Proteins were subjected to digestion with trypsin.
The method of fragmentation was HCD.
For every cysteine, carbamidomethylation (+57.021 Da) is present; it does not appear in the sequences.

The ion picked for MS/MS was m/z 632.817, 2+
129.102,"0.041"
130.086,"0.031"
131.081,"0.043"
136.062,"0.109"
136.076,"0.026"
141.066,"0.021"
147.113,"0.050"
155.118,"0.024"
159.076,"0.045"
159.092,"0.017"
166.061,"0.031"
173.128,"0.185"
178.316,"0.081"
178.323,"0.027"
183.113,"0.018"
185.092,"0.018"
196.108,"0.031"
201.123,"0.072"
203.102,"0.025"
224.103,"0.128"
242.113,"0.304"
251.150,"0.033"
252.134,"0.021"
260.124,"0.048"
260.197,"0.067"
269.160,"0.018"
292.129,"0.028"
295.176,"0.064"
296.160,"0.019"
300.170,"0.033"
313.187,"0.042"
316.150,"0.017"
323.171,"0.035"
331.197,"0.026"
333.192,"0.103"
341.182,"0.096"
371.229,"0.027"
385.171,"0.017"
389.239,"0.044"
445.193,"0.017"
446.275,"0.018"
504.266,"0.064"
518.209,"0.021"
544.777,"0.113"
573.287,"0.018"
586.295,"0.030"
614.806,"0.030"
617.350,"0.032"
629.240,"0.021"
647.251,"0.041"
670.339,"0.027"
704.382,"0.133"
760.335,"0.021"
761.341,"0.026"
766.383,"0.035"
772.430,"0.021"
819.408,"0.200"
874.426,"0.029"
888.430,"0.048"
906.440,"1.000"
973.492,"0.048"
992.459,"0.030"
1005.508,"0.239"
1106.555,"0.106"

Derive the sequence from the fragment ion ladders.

The precursor's neutral mass is 1263.619 Da, given m/z 632.817 and charge 2+.

Stepping through the y ions from the C-terminus, beginning from water plus a proton (19.018):
y1 147.113: +128.095 = K
y2 260.197: +113.084 = L/I
y3 389.239: +129.042 = E
y4 504.266: +115.027 = D
y5 617.350: +113.084 = L/I
y6 704.382: +87.032 = S
y7 819.408: +115.026 = D
y8 906.440: +87.032 = S
y9 1005.508: +99.068 = V
y10 1106.555: +101.047 = T
From the last y ion to the intact peptide (MH+): 158.07 = a gap that could be A + S, or G + T

Here is the b series, read from the N-terminus and starting from a proton (1.007):
b2 159.076: +158.069 = a gap that could be A + S, or G + T
b3 260.124: +101.048 = T

That gives [158.069 Da]TVSDSLDELK; these steps do not settle the rest. Any L could be I.

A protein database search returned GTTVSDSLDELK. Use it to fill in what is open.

- GT: calculated 158.069, observed 158.069
Its calculated mass is 1263.619 Da, and the precursor gives 1263.619.

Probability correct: 0.99
Annotated peaks: 129.10: y(1)-H2O; 130.09: y(1)-NH3; 131.08: a(2); 141.07: b(2)-H2O; 147.11: y(1); 159.08: b(2); 173.13: internal-TV-CO; 183.11: internal-TV-H2O; 185.09: internal-TT-H2O; 201.12: internal-TV; 203.10: internal-TT; 242.11: b(3)-H2O; 260.12: b(3); 260.20: y(2); 316.15: internal-DSL; 341.18: b(4)-H2O; 371.23: y(3)-H2O; 389.24: y(3); 445.19: internal-SLDE; 504.27: y(4); 544.78: y(10)-H2O++; 617.35: y(5); 704.38: y(6); 819.41: y(7); 888.43: y(8)-H2O; 906.44: y(8); 1005.51: y(9); 1106.56: y(10)